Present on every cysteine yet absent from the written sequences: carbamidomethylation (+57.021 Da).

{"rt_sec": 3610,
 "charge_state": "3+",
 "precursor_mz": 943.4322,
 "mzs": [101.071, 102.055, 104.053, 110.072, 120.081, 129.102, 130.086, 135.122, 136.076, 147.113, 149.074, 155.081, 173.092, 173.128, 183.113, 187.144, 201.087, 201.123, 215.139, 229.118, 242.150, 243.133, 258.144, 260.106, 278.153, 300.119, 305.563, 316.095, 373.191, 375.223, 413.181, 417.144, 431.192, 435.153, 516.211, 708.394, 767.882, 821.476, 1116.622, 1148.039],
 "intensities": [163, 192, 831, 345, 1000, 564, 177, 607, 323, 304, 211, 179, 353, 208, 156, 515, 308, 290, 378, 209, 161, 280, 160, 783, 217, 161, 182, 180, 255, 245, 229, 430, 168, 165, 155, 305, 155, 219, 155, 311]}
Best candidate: DSMTVCWNRPDSDGGSEIIGYIVEK
Probability: 0.90
Modifications: only the fixed ones
Precursor mass error: -1.6 ppm
Intensity explained: 39%
Bonds covered: 6 of 24
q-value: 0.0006
Source protein: Titin (Ttn, A2ASS6)
Residues: 25622-25646
Taxon: Mus musculus
Precursor neutral mass: 2827.275 Da
Order taken from the database: D1-T4, C6-I18, G20-I22, V23-E24
Fragment annotation: Imm-E at 102.06; Imm-M at 104.05; y1-H2O+ at 129.10; y1-NH3+ at 130.09; Imm-Y at 136.08; y1+ at 147.11; y2-H2O+ at 258.14; PDS internal at 300.12; b3-H2O+ at 316.10; y3+ at 375.22; b4-H2O+ at 417.14; b4+ at 435.15; b5-H2O+ at 516.21; y6+ at 708.39; y7+ at 821.48; y20++ at 1148.04

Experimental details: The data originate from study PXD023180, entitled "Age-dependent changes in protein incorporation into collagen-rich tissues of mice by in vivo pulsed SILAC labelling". Material from Mus musculus was analysed. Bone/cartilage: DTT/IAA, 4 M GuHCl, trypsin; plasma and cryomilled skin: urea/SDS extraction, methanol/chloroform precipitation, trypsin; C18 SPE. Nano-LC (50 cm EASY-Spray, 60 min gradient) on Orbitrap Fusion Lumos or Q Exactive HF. Sample conditions: treatment: pulsed SILAC heavy lysine diet. Enzyme: trypsin. Fragmentation: HCD.